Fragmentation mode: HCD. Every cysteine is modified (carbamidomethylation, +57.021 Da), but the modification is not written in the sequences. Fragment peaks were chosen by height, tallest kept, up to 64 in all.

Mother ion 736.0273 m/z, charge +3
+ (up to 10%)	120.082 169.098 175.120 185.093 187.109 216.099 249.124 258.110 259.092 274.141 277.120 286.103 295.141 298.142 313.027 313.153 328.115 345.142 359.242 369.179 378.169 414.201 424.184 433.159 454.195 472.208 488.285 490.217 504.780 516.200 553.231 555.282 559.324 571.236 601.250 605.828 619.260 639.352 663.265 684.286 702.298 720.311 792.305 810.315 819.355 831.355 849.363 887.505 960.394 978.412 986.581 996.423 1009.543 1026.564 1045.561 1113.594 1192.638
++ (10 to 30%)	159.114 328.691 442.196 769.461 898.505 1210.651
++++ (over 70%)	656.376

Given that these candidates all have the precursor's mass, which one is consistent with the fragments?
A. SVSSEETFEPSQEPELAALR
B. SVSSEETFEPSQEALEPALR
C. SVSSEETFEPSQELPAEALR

SVSSEETFEPSQELPAEALR, labeled C.

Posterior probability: 99%
Peak assignments: 120.082 [imm(F)], 159.114 [a2], 169.098 [b2-18], 175.120 [y1], 185.093 [int. PS], 187.109 [b2], 216.099 [int. SQ], 249.124 [int. TF], 258.110 [int. QE], 259.092 [int. EE], 274.141 [b3], 277.120 [int. FE], 295.141 [int. PSQ-18], 298.142 [int. PAE], 313.153 [int. PSQ], 328.691 [y6^2], 345.142 [int. SQE], 359.242 [y3], 369.179 [int. PAEA], 378.169 [int. ETF], 433.159 [int. SSEE], 442.196 [int. EPSQ], 472.208 [b5-18], 488.285 [y4], 490.217 [b5], 504.780 [y9-18^2], 555.282 [int. PSQEL], 559.324 [y5], 601.250 [b6-18], 605.828 [y11^2], 619.260 [b6], 639.352 [y6-17], 656.376 [y6], 702.298 [b7-18], 720.311 [b7], 769.461 [y7], 849.363 [b8-18], 898.505 [y8], 978.412 [b9-18], 996.423 [b9], 1009.543 [y9-17], 1026.564 [y9], 1113.594 [y10], 1192.638 [y11-18], 1210.651 [y11]